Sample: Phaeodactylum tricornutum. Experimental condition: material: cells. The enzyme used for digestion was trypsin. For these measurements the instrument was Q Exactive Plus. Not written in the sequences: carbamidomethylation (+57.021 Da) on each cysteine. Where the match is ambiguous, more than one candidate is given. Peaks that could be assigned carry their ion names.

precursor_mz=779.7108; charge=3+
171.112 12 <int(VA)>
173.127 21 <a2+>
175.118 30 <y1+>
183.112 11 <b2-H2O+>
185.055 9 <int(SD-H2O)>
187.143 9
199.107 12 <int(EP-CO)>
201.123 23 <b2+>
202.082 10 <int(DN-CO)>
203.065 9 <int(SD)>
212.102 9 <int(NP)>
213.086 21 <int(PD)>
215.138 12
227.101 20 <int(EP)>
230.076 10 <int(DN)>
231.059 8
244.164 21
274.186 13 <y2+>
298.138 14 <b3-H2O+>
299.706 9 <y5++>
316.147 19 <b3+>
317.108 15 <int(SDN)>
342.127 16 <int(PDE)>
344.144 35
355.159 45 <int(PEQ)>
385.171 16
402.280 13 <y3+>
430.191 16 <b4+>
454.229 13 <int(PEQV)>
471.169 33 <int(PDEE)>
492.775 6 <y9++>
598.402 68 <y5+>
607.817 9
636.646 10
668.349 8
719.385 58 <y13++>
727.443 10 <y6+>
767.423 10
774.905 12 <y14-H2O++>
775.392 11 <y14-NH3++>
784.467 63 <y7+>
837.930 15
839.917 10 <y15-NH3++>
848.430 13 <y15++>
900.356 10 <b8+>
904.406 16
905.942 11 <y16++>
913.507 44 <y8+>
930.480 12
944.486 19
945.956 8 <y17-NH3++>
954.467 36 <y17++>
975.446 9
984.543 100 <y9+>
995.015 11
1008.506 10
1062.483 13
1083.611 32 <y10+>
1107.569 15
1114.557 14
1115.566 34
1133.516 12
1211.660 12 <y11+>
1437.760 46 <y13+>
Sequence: LSDNPDEEPEQVAEGEPVKVR (prob. 0.99)
PTMs: none; Molecular formula: C98H157N27O39; Calculated monoisotopic mass: 2336.1132 Da; Mass error: -1.1 ppm; Share of listed intensity explained: 75%; Bonds covered: 16 of 20; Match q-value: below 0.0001; Protein match: Gelsolin-like domain-containing protein (PTTT1_LOCUS46914, A0A8J9TCT6); Residues: 142-162; Residues whose order the peaks leave open: L1-S2, P9-E10, P17-V18